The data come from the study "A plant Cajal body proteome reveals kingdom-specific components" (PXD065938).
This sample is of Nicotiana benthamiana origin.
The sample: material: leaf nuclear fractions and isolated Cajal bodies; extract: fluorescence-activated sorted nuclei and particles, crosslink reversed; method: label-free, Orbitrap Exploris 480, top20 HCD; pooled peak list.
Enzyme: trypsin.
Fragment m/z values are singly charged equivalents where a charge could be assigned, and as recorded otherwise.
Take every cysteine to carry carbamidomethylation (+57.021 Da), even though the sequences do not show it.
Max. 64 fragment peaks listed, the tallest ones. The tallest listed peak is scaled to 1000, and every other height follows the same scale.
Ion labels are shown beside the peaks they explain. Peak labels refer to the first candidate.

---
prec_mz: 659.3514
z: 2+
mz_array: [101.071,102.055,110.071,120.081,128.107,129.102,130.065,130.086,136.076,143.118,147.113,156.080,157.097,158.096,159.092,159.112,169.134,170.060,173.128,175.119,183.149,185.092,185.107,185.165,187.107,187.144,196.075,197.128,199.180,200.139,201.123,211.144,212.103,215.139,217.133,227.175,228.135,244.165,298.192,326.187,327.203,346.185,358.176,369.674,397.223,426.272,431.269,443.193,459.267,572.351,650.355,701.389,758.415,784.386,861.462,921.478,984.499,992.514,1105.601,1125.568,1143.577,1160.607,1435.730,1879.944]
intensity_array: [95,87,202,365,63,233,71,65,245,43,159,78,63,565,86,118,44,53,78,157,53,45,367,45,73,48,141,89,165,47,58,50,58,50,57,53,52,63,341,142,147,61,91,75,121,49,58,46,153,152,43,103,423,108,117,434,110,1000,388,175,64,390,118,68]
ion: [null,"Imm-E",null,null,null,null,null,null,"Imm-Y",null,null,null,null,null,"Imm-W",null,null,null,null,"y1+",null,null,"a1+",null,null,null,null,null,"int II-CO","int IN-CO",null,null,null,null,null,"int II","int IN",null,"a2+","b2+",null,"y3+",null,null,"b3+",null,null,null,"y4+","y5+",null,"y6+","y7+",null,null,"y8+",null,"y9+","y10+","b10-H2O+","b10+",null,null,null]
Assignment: [+26.0157]-WLAYGEIINGR (more likely than not)
Precursor neutral mass: 1316.688 Da